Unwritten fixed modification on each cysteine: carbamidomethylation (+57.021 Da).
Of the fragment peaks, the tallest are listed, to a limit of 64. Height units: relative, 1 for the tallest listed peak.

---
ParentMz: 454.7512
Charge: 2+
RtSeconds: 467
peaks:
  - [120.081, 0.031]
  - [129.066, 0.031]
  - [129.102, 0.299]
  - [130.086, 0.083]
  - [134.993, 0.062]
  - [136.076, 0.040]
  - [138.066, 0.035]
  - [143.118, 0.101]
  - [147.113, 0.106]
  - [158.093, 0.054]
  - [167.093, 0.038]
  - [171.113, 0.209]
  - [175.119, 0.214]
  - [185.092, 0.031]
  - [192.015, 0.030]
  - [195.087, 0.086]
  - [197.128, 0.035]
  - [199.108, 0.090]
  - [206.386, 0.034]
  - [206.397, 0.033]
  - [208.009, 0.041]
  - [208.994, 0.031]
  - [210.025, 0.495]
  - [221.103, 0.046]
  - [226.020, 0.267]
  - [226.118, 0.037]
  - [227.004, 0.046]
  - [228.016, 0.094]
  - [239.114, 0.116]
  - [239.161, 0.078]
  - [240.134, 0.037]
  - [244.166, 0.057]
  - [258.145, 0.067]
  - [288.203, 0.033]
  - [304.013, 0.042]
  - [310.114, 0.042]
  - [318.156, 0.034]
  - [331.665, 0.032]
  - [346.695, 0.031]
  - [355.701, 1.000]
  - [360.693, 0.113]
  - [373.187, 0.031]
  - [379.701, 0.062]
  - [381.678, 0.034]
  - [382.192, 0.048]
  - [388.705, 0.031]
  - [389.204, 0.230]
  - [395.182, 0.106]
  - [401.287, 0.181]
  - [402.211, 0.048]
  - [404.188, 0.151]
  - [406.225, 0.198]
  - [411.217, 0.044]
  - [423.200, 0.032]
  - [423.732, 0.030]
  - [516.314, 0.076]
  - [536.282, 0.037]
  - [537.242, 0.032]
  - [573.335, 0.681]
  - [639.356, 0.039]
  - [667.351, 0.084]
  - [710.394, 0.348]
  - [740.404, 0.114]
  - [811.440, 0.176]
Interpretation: PTHGDIIR, 99%
Elemental formula: C39H65N13O12; Calculated mass: 907.4876 Da; Error: +0.3 ppm; Matched intensity: 51%; Cleavages seen: 7 of 7; Order not shown by the fragments: none
Fragment annotation: 175.119 y1 +R; 288.203 y2 +I; 401.287 y3 +I; 516.314 y4 +D; 573.335 y5 +G; 710.394 y6 +H; 355.701 y6++; 811.440 y7 +T; 406.225 y7++; 199.108 b2 +PT; 158.093 y1-NH3; 346.695 y6-H2O++; 318.156 b3-H2O; 171.113 a2; 167.093 int HG-CO; 195.087 int HG; 221.103 int TH-H2O; 239.114 int TH; 310.114 int HGD; 423.200 int HGDI

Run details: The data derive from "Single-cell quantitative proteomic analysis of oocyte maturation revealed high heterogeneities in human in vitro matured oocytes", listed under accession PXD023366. Sample origin: Homo sapiens. Recorded for this sample: material: oocyte (single cell); time: germinal vesicle stage; treatment: none (immature). The digesting enzyme was trypsin. Mass spectrometer: Q Exactive HF. Fragmentation method: HCD.